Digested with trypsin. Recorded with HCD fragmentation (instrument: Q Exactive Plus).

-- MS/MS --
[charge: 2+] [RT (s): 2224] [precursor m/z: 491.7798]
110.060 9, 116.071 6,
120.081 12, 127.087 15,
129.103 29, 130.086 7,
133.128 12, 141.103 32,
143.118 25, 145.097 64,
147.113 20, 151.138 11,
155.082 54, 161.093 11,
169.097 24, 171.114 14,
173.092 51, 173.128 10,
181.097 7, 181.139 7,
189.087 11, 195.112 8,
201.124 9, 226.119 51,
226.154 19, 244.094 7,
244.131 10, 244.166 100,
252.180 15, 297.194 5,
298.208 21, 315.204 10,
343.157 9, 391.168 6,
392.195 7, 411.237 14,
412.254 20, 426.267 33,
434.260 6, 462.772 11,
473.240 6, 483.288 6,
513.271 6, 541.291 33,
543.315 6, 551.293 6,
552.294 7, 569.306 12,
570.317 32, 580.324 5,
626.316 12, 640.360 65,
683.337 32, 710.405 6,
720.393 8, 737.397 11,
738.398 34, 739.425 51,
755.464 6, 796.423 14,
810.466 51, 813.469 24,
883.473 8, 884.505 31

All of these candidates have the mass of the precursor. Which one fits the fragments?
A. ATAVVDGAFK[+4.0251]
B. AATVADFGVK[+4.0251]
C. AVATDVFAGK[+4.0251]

ATAVVDGAFK[+4.0251], listed as A.

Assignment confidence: 99%
Peak labels: y6 = 640.360; a2 = 145.097; b2-H2O = 155.082; y8 = 810.466; b3-H2O = 226.119; y7 = 739.425; b2 = 173.092; y4 = 426.267; y5 = 541.291; internal AV-CO = 143.118; y2 = 298.208; internal AV = 171.114; imm(F) = 120.081; y1-H2O = 133.128; y1 = 151.138; b3 = 244.131; internal DGA = 244.094